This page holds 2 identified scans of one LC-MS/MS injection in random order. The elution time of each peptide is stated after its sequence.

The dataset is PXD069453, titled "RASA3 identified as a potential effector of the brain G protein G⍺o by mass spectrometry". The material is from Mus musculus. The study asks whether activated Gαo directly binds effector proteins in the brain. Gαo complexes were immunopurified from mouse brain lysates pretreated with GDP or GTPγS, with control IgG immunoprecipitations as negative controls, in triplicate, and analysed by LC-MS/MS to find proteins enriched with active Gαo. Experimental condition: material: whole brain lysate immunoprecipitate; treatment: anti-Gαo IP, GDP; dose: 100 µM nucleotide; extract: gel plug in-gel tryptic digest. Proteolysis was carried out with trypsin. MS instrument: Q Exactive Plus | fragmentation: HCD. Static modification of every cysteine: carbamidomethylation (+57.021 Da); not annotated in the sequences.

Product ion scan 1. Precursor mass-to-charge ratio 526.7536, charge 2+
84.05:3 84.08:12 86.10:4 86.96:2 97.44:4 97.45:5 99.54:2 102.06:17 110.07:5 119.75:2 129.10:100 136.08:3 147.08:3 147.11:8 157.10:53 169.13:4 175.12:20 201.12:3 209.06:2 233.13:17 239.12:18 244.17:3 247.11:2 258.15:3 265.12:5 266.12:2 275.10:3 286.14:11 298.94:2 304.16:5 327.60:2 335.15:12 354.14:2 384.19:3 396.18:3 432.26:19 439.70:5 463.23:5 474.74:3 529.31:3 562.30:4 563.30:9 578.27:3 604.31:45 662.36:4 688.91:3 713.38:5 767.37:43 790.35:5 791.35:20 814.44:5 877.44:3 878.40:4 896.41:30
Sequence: GVEYGDKER - 99%
Peak assignments: [(175.12, "y1 +R"), (304.16, "y2 +E"), (432.26, "y3 +K"), (604.31, "y5 +GD"), (767.37, "y6 +Y"), (384.19, "y6++"), (896.41, "y7 +E"), (157.10, "b2 +GV"), (286.14, "b3 +E"), (878.40, "b8"), (439.70, "b8++"), (129.10, "a2"), (258.15, "a3"), (84.05, "E-H2O immonium"), (84.08, "K-NH3 immonium"), (102.06, "E immonium"), (136.08, "Y immonium")]
Eluted at 24.3 min

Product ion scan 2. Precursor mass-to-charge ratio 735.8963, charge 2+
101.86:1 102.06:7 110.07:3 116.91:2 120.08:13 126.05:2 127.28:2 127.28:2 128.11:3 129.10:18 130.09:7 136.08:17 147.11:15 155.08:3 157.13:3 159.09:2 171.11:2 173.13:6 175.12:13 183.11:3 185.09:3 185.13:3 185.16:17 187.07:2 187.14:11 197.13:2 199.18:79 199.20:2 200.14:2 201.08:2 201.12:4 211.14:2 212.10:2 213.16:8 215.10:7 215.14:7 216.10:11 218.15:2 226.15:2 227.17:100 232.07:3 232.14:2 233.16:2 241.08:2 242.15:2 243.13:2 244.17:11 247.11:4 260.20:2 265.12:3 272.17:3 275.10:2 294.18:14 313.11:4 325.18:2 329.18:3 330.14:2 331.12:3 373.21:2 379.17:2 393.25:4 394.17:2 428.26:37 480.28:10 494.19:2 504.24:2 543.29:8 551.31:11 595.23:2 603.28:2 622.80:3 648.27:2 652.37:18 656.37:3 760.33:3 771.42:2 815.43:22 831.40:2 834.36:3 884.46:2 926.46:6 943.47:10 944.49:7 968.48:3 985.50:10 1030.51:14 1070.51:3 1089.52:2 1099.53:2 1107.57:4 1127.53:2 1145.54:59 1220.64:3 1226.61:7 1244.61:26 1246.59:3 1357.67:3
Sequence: ILVN[+0.9840]SQYTASVFK - 99%
Peak assignments: [(147.11, "y1 +K"), (294.18, "y2 +F"), (393.25, "y3 +V"), (480.28, "y4 +S"), (551.31, "y5 +A"), (652.37, "y6 +T"), (815.43, "y7 +Y"), (943.47, "y8 +Q"), (1030.51, "y9 +S"), (1145.54, "y10 +N[+0.9840]"), (1244.61, "y11 +V"), (622.80, "y11++"), (227.17, "b2 +IL"), (129.10, "y1-H2O"), (130.09, "y1-NH3"), (926.46, "y8-NH3"), (1127.53, "y10-H2O"), (1226.61, "y11-H2O"), (199.18, "a2"), (185.16, "internal LV-CO"), (213.16, "internal LV"), (215.10, "internal VN[+0.9840]"), (216.10, "internal SQ"), (247.11, "internal YT-H2O"), (265.12, "internal YT"), (313.11, "internal N[+0.9840]SQ-H2O"), (331.12, "internal N[+0.9840]SQ"), (494.19, "internal N[+0.9840]SQY"), (120.08, "F immonium"), (136.08, "Y immonium")]
Eluted at 114.4 min